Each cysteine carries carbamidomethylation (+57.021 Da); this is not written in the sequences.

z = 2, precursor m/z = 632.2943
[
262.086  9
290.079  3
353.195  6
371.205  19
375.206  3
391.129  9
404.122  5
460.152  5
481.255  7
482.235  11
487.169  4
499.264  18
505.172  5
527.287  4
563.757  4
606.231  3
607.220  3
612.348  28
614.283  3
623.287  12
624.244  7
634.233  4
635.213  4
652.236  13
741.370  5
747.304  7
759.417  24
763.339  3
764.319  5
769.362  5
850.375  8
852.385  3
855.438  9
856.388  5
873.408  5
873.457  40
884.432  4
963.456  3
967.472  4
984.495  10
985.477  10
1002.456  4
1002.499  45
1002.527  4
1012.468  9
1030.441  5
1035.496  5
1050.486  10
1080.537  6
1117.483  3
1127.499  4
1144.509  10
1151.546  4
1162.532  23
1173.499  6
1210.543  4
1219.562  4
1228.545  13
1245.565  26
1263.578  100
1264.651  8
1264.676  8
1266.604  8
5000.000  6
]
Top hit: TCENFIQHSK (0.99)
Theoretical neutral mass: 1262.5714 Da; Precursor error: +2.1 ppm; Share of listed intensity explained: 65%; Measured neutral mass: 1262.574 Da; Residues whose order the peaks leave open: none
Ions assigned: y3 371.205, y4 499.264, y5 612.348, y6 759.417, y7 873.457, y8 1002.499, y9 1162.532, b2 262.086, b3 391.129, b4 505.172, b5 652.236, b8 1030.441, b9 1117.483, y3-18 353.195, y4-18 481.255, y4-17 482.235, y8-18 984.495, y8-17 985.477, b5-18 634.233, b5-17 635.213, a5 624.244, p-18(2+) 623.287, p 1263.578, internal-CE 290.079, internal-NFI 375.206, internal-CEN 404.122

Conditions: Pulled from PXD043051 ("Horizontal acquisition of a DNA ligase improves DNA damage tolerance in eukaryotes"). Species sampled: Adineta vaga. Recorded for this sample: material: whole animal soluble protein extract. Protein digestion was performed with trypsin. Recorded on timsTOF Pro.